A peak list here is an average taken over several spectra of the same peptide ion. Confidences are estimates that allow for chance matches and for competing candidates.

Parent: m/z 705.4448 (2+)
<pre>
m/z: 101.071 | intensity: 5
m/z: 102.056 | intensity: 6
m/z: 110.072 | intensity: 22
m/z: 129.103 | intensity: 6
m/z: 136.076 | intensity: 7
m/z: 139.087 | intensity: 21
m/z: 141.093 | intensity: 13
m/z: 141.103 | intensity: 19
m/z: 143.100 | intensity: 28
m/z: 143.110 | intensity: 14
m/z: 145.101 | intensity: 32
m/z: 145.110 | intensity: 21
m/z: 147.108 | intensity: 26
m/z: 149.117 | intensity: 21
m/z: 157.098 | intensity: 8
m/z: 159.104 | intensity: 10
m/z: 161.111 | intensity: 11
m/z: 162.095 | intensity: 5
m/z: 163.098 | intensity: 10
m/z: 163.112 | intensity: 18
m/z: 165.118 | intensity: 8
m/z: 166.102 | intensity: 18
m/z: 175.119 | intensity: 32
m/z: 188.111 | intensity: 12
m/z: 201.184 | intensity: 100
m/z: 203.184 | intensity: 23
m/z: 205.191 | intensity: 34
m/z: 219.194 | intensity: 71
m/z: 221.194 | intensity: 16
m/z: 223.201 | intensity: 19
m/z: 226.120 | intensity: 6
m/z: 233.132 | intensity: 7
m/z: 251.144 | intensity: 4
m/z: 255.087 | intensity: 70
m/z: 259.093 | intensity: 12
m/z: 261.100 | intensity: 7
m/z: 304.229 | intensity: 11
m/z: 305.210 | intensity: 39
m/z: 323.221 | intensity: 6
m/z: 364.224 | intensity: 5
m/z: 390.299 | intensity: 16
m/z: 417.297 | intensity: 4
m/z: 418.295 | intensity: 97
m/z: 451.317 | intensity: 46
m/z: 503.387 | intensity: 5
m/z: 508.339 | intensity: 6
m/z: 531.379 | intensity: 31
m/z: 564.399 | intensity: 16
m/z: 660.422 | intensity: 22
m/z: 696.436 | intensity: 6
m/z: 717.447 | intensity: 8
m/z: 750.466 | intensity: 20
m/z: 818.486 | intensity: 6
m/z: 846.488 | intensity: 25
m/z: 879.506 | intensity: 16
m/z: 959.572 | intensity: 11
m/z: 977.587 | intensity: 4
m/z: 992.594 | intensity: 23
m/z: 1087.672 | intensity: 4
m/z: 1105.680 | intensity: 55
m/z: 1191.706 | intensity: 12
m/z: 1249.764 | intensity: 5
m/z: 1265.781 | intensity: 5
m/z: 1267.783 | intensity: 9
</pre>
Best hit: [iTRAQ8plex]-LLEGELK[iTRAQ8plex]
Confidence: 99%
Lower-ranked matches: -
Modified residues: an iTRAQ 8-plex tag on the N-terminus and an iTRAQ 8-plex tag on K7 | Calculated monoisotopic mass: 1408.8751 Da | Protein match: Aldehyde dehydrogenase B (aldB, P37685) | Residues: 380-386
Peak identities:
102.056,Imm-E
305.210,whole tag
390.299,a1
418.295,b1
451.317,y1
503.387,a2
531.379,b2
564.399,y2
660.422,b3
696.436,prec-18^2+
717.447,b4
750.466,y4
818.486,a5
846.488,b5
879.506,y5
959.572,b6
992.594,y6

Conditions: organism=Escherichia coli. The fragments were produced by HCD.